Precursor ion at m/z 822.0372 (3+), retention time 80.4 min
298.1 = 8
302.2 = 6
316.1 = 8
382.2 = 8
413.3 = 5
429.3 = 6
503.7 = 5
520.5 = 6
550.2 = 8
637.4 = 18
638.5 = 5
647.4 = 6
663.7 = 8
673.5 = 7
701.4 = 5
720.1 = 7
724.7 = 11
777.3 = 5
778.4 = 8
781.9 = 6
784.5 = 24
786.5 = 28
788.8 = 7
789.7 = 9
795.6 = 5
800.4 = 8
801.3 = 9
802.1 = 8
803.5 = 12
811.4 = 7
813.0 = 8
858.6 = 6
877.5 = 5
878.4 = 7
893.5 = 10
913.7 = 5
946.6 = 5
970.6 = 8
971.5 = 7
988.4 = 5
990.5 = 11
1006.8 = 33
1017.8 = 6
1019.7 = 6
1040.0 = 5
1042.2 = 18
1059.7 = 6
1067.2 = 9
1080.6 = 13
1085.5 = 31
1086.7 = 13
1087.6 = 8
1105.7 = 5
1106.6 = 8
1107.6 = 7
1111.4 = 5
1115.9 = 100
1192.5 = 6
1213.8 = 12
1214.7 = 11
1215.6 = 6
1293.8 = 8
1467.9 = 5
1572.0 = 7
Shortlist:
#1 SM(ox)FANNLVYDTSDSDDYHLLK, almost certain, 99%
PTMs: oxidation on M2; Chemical formula: C107H158N26O39S; Monoisotopic mass: 2463.0900 Da; Error: -0.1 ppm; Explained intensity: 38%; Bonds covered: 9 of 20; Precursor neutral mass: 2463.090 Da; Order not shown by the fragments: S1-M2, N5-V8, Y9-D10, S14-D16, Y17-K21
Fragment annotation: b3 at 382.2, b5-NH3 at 550.2, y11++ at 647.4, y5 at 673.5, y13++ at 786.5, b8 at 893.5, y8 at 990.5, y17++ at 1006.8, y18++ at 1042.2, y9 at 1105.7, y19-H2O++ at 1106.6, y19++ at 1115.9, y10 at 1192.5, y11 at 1293.8

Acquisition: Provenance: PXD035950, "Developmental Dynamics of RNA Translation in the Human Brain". Sample origin: Homo sapiens. The protease here was trypsin. The measurements used LTQ Orbitrap Velos as the mass spectrometer and CID for fragmentation. Low-resolution MS/MS; allow 0.5 m/z on fragment masses.